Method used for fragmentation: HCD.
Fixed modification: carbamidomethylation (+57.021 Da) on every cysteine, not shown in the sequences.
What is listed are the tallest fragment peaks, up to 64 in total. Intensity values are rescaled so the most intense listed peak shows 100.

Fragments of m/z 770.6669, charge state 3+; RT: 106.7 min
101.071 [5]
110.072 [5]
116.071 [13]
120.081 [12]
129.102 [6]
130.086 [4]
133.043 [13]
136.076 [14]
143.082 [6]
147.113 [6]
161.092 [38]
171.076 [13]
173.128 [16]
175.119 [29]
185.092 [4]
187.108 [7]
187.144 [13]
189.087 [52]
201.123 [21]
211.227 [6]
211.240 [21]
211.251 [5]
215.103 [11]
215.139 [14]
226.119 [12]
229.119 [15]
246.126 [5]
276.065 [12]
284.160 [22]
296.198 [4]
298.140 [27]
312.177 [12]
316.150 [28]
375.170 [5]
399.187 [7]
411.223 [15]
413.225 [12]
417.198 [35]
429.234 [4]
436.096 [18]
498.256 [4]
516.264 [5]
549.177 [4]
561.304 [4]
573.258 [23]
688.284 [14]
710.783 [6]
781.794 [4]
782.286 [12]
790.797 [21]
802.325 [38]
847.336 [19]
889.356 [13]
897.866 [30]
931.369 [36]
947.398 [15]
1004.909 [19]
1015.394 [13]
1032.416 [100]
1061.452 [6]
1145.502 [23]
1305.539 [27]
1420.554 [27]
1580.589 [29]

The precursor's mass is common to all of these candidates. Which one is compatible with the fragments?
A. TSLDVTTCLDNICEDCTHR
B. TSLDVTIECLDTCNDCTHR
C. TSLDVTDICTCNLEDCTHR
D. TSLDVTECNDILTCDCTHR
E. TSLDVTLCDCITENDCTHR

Answer E: TSLDVTLCDCITENDCTHR. Matched b and y ion counts: 13 for A, 16 for B, 14 for C, 13 for D and 22 for E.

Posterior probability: 99%
Ions assigned: 110.072 [imm H]; 133.043 [imm C(cam)]; 161.092 [a2]; 171.076 [b2-18]; 173.128 [int. SL-28]; 175.119 [y1]; 187.108 [int. DV-28]; 187.144 [int. TL-28]; 189.087 [b2]; 201.123 [int. SL]; 215.103 [int. DV]; 215.139 [int. TL]; 229.119 [int. LD]; 276.065 [int. CD]; 284.160 [b3-18]; 298.140 [int. SLD-18]; 312.177 [y2]; 316.150 [int. SLD]; 375.170 [int. TLC]; 399.187 [b4-18]; 413.225 [y3]; 417.198 [b4]; 429.234 [int. LDVT]; 436.096 [int. CDC]; 498.256 [b5-18]; 516.264 [b5]; 549.177 [int. LCDC]; 573.258 [y4]; 688.284 [y5]; 710.783 [y11^2]; 781.794 [y12-18^2]; 782.286 [y12-17^2]; 790.797 [y12^2]; 802.325 [y6]; 847.336 [y13^2]; 889.356 [y14-17^2]; 897.866 [y14^2]; 931.369 [y7]; 947.398 [y15^2]; 1004.909 [y16^2]; 1015.394 [y8-17]; 1032.416 [y8]; 1061.452 [y17^2]; 1145.502 [y9]; 1305.539 [y10]; 1420.554 [y11]; 1580.589 [y12]